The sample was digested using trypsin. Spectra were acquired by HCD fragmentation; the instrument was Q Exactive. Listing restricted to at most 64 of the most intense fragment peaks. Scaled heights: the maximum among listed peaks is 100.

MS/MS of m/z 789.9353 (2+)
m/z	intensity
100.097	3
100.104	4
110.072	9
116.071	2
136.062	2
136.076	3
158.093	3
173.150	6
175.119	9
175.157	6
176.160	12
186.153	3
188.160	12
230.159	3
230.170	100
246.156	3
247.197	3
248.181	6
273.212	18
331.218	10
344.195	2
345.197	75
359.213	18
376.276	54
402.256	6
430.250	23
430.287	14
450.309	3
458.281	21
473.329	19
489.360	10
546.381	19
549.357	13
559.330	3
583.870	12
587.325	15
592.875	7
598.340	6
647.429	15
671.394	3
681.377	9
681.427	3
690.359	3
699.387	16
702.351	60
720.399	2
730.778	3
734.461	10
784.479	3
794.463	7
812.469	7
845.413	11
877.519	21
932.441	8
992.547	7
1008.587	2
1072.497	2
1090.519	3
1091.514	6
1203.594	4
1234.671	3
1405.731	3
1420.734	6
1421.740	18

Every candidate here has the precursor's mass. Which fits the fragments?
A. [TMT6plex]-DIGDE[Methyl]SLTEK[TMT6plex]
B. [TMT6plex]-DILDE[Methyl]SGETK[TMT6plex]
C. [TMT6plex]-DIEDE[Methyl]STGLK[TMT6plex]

C, [TMT6plex]-DIEDE[Methyl]STGLK[TMT6plex]. The b and y ions that match come to 5 for A, 5 for B and 16 for C.

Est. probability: 90%
Annotation: cleaved tag (230.17), b1 (345.20), y1 (376.28), a2 (430.29), b2 (458.28), y2 (489.36), y3 (546.38), a3 (559.33), b3 (587.33), y4 (647.43), b4 (702.35), y5 (734.46), b5 (845.41), y6 (877.52), b6 (932.44), y7 (992.55), b8-H2O (1072.50), b8 (1090.52), b9 (1203.59), y9 (1234.67)